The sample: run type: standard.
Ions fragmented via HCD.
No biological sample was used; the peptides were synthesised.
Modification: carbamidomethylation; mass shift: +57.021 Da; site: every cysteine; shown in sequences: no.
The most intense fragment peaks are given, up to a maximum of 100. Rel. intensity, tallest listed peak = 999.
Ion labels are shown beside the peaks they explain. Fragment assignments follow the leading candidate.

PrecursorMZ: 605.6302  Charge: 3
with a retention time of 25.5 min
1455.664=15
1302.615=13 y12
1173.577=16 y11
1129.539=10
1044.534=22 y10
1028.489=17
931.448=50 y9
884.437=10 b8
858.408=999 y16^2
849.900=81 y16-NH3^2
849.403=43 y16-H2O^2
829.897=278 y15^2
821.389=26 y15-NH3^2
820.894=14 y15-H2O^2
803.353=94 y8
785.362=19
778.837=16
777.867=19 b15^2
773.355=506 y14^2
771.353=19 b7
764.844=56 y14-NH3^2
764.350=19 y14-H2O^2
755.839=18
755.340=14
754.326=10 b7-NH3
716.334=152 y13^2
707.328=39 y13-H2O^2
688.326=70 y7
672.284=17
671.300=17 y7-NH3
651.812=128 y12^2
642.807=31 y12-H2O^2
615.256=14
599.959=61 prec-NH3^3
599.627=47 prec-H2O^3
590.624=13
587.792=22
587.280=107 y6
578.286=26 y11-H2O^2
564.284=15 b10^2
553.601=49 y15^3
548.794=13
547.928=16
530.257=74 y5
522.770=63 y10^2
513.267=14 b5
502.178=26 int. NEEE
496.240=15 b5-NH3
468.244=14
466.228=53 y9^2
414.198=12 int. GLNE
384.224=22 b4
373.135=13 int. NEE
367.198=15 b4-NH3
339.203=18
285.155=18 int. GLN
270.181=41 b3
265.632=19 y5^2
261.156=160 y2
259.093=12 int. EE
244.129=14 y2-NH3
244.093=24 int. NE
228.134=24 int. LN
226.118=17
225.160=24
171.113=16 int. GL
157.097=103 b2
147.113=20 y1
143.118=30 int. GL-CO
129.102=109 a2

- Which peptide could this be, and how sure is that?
  VGLNEEEIKDTGPGDNK - 0.99